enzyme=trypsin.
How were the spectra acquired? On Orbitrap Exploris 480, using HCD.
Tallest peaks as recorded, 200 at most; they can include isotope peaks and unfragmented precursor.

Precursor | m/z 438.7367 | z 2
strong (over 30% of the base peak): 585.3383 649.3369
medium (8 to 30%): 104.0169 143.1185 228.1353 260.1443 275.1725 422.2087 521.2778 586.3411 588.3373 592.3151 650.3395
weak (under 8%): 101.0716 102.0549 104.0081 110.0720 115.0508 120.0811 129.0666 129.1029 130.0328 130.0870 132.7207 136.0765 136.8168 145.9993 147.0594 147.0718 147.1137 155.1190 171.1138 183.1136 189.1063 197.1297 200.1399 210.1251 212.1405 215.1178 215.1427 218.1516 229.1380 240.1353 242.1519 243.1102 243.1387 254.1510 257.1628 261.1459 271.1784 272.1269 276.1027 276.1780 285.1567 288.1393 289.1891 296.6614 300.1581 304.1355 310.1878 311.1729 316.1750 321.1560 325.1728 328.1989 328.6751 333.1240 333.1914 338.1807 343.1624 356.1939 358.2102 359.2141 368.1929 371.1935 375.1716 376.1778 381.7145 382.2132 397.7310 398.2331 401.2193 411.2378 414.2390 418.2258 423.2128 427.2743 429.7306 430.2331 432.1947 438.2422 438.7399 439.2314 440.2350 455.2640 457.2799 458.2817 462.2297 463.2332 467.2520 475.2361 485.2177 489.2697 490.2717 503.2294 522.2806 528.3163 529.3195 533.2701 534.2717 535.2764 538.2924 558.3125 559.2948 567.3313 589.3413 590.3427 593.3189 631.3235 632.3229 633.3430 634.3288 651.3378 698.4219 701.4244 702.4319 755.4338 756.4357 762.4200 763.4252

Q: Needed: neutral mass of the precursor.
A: 875.459 Da = 2 × (m/z − 1.00728).

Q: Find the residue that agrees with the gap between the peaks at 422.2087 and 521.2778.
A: The step is 99.0691; valine (V) has residue mass 99.0684 and matches it.

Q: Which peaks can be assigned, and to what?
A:
ion	m/z
y1	147.1137
y2	218.1516
y3	275.1725
y4	422.2087
y5	521.2778
y6	592.3151
y6²⁺	296.6614
y7	649.3369
y7²⁺	325.1728
y8	762.4200
y8²⁺	381.7145
b2	115.0508
b3	228.1353
b4	285.1567
b5	356.1939
b6	455.2640
y1-H2O	129.1029
y1-NH3	130.0870
y3-H2O	257.1628
y4-CH4SO	358.2102
y5-CH4SO	457.2799
y6-CH4SO	528.3163
y7-CH4SO	585.3383
y8-CH4SO	698.4219
b3-H2O	210.1251
b5-H2O	338.1807
a3	200.1399
a5	328.1989
parent-H2O²⁺	429.7306
int GA-CO	101.0716
int GA	129.0666
int GL-CO	143.1185
int GL	171.1138
int LGA	242.1519
int M(ox)GA	276.1027
int VM(ox)G	304.1355
int GAVM(ox)	375.1716
b3 M+1	229.1380
y3 M+1	276.1780
y4-CH4SO M+1	359.2141
int GAVM(ox) M+1	376.1778
y8²⁺ M+1	382.2132
y4 M+1	423.2128
parent-H2O²⁺ M+1	430.2331
y5-CH4SO M+1	458.2817
y5 M+1	522.2806
y6-CH4SO M+1	529.3195
y7-CH4SO M+1	586.3411
y6 M+1	593.3189
y7 M+1	650.3395
y7 M+2	651.3378
y8 M+1	763.4252

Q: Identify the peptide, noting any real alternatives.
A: GGLGAVM(ox)GAK, probability 99%

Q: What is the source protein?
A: Aldehyde ferredoxin oxidoreductase (C3Y92_00790, A0A4V0YQC8, Solidesulfovibrio carbinolicus), residues 187 to 196.

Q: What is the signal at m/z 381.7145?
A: m/z 381.7145 is assigned as y8²⁺, that is, the last 8 residues (LGAVMGAK), charge 2+.

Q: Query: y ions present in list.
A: y1, y2, y3, y4, y5, y6, y7 and y8.